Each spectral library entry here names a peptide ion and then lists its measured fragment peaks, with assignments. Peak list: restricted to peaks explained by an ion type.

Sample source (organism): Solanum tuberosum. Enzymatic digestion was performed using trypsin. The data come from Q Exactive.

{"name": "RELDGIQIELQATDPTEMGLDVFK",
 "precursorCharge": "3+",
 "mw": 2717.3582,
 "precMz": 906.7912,
 "peak_list": [[120.082, 95, "imm(F)"], [197.130, 33, "y(3)²⁺"], [294.178, 31, "y(2)"], [514.256, 39, "b(4)"], [527.778, 28, "b(9)²⁺"], [571.284, 28, "b(5)"], [678.377, 30, "y(6)"], [684.367, 57, "b(6)"], [809.426, 26, "y(7)"], [812.426, 100, "b(7)"], [925.512, 41, "b(8)"], [1054.552, 82, "b(9)"], [1136.566, 72, "y(10)"], [1167.638, 26, "b(10)"]]}
Match confidence: secure